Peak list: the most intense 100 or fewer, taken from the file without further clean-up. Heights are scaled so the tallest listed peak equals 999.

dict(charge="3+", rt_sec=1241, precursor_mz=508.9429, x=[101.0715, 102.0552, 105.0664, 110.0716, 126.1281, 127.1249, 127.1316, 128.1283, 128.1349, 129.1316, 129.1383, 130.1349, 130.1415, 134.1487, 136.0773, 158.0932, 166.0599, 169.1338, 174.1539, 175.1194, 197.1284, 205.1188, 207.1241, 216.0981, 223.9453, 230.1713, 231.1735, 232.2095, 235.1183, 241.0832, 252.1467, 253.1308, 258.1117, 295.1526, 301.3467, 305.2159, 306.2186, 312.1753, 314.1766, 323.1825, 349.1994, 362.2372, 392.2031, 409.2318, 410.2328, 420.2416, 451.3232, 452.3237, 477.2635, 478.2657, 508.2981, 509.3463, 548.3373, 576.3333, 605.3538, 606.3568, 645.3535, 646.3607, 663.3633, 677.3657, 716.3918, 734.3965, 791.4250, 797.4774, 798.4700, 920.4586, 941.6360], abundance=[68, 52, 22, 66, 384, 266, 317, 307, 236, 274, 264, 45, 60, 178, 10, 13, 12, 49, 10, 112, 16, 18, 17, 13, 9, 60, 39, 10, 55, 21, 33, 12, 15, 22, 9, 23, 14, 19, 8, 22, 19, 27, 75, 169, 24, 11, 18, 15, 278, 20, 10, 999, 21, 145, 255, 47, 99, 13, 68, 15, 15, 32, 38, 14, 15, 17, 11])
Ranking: {"[TMTpro]-GDVSQEPVPHR": "99%"}
Modifications: a TMTpro tag on the N-terminus
Formula: C59[13C]7H106N18[15N]2O21
Monoisotopic mass: 1523.8017 Da
Mass error: +3.4 ppm
Matched intensity: 75%
Backbone bonds with an ion: 9 of 10
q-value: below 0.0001
Taxon: Mus musculus
Stretches of unproven order: P7-V8
Fragment ions: 175.1194 [y1] | 312.1753 [y2] | 409.2318 [y3] | 205.1188 [y3^2+] | 605.3538 [y5] | 734.3965 [y6] | 362.2372 [b1] | 477.2635 [b2] | 576.3333 [b3] | 663.3633 [b4] | 791.4250 [b5] | 920.4586 [b6] | 158.0932 [y1-NH3] | 295.1526 [y2-NH3] | 392.2031 [y3-NH3] | 716.3918 [y6-H2O] | 645.3535 [b4-H2O] | 548.3373 [a3] | 169.1338 [PV-CO internal] | 197.1284 [PV internal] | 207.1241 [PH-CO internal] | 216.0981 [SQ internal] | 235.1183 [PH internal] | 101.0715 [imm Q] | 102.0552 [imm E] | 110.0716 [imm H] | 305.2159 [cleaved tag] | 126.1281 [tag reporter] | 127.1249 [tag reporter] | 127.1316 [tag reporter] | 128.1283 [tag reporter] | 128.1349 [tag reporter] | 129.1316 [tag reporter] | 129.1383 [tag reporter] | 130.1349 [tag reporter] | 130.1415 [tag reporter] | 134.1487 [tag reporter] | 410.2328 [y3 isotope] | 478.2657 [b2 isotope] | 606.3568 [y5 isotope] | 646.3607 [b4-H2O isotope]

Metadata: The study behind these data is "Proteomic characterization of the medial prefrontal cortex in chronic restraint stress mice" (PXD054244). The sample originates from Mus musculus. Chronic restraint stress was used to model depression in mice, and proteins of the medial prefrontal cortex were compared between stressed and control mice by TMT-labelled quantitative proteomics. Differential proteins were analysed for functional enrichment, pointing to synaptic function, autophagy and Wnt2b/beta-catenin signalling. Sample conditions: material: medial prefrontal cortex. Proteolytic enzyme: trypsin. Measurements were performed with Orbitrap Fusion Lumos as the instrument.